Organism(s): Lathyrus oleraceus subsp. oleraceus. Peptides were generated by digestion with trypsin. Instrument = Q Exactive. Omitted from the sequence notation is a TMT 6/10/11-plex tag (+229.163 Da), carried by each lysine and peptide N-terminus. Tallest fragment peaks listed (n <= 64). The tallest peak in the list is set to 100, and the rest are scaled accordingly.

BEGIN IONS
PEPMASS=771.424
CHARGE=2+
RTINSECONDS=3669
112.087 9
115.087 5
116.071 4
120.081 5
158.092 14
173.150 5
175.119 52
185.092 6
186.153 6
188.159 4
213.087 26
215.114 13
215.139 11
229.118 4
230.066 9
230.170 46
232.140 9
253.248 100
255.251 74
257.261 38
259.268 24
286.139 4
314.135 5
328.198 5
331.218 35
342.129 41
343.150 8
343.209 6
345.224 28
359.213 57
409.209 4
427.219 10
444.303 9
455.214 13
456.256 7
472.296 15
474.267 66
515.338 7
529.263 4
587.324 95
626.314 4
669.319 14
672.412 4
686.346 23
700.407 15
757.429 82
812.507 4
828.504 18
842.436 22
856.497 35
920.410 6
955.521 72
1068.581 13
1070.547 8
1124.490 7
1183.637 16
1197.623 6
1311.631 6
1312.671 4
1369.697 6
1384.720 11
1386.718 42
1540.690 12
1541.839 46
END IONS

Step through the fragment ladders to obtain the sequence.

Precursor m/z 771.424, charge 2+, neutral mass 1540.833 Da.

Beginning at water plus a proton (19.018), read the y ions from the C-terminus:
y1 175.119: +156.101 = R
y2 232.140: +57.021 = G
y3 345.224: +113.084 = L/I
y4 474.267: +129.043 = E
y6 686.346: +212.079 = a gap that fits D + P (order open)
y 842.436: +156.090 = a gap that fits R, or G + V (order open)
y 955.521: +113.085 = L/I
y 1070.547: +115.026 = D
y 1183.637: +113.090 = L/I
From the final y ion to the full peptide (MH+): 358.20 = E with the terminal +229.16

b series (read from the N-terminus; start 1.007, a proton):
b1 359.213: +358.206 = E with the terminal +229.16
b2 472.296: +113.083 = L/I
b3 587.324: +115.028 = D
b4 700.407: +113.083 = L/I
b5 757.429: +57.022 = G
b6 856.497: +99.068 = V
b8 1068.581: +212.084 = a gap that fits D + P (order open)
b9 1197.623: +129.042 = E
From the last b ion up to MH+ less water: 326.21 = an unassigned stretch

What the steps support is ELDLGV[212.084]ELGR; they leave the rest open. Each L may be isoleucine.

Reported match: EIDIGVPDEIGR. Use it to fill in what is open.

212.084 Da is PD, whose residues add up to 212.080.
Total: 1540.830 Da calculated, 1540.833 Da from the precursor.

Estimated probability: 99%
Annotated peaks:
  112.09 Imm-R-NH3
  158.09 y1-NH3
  175.12 y1
  185.09 internal-PD-CO
  213.09 internal-PD
  215.11 y2-NH3
  229.12 internal-ID
  230.17 whole tag
  232.14 y2
  286.14 internal-DIG
  328.20 y3-NH3
  331.22 a1
  342.13 internal-PDE
  345.22 y3
  359.21 b1
  444.30 a2
  455.21 internal-PDEI
  456.26 y4-H2O
  472.30 b2
  474.27 y4
  587.32 b3
  669.32 y6-NH3
  672.41 a4
  686.35 y6
  700.41 b4
  757.43 b5
  828.50 a6
  842.44 y8
  856.50 b6
  955.52 y9
  1068.58 b8
  1070.55 y10
  1183.64 y11
  1197.62 b9
  1541.84 precursor